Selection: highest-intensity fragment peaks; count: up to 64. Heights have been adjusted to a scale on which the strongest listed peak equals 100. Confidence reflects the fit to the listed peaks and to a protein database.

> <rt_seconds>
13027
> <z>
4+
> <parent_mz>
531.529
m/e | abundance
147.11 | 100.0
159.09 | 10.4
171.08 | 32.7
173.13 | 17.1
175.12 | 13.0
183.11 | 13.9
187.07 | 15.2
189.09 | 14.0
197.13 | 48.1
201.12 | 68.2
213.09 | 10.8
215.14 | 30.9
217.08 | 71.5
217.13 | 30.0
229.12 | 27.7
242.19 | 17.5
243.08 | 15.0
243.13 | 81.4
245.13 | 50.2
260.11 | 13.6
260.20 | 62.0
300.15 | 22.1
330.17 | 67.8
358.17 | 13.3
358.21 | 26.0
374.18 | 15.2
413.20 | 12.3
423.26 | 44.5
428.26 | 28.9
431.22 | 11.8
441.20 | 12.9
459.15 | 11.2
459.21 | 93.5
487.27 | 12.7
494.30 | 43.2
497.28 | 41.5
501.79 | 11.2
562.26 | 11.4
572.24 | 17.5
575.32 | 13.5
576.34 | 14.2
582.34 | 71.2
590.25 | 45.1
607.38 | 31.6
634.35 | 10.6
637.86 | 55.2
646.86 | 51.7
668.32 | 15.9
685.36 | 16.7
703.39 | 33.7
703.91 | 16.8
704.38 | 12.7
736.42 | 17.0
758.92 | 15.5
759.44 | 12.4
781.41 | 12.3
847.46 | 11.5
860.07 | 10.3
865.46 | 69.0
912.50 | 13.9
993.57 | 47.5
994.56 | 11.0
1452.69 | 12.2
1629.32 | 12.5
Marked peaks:
mz,ion
147.11,y1
260.20,y2
423.26,y3
494.30,y4
607.38,y5
736.42,y6
865.46,y7
993.57,y8
497.28,y8^2+
582.34,y10^2+
646.86,y11^2+
703.39,y12^2+
217.08,b2
330.17,b3
459.21,b4
590.25,b5
242.19,y2-H2O
847.46,y7-H2O
637.86,y11-H2O^2+
758.92,y13-NH3^2+
441.20,b4-H2O
572.24,b5-H2O
189.09,a2
431.22,a4
187.07,int(EG)
201.12,int(DL-CO)
215.14,int(LE-CO)
229.12,int(DL)
243.13,int(LE)
260.11,int(MQ)
374.18,int(LEM)
Candidates, best first:
1. TDLEMQIEGLKEELAYLK: almost certain, 99%
Bonds covered: 15 of 17
Protein match: Keratin, type I cytoskeletal 19 (KRT19, P08727)
Residues: 198-215
Species: Homo sapiens
Observed mass: 2122.087 Da
Order taken from the database: T1-D2, G9-L10

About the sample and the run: The sample comes from Homo sapiens. Sample conditions: material: colon mucosa biopsy; clinical group: rheumatoid arthritis, gastrointestinal healthy; method: label-free LC-MS/MS, Q Exactive Plus, positive DDA. The peptides come from proteins digested with trypsin. Acquired with HCD fragmentation.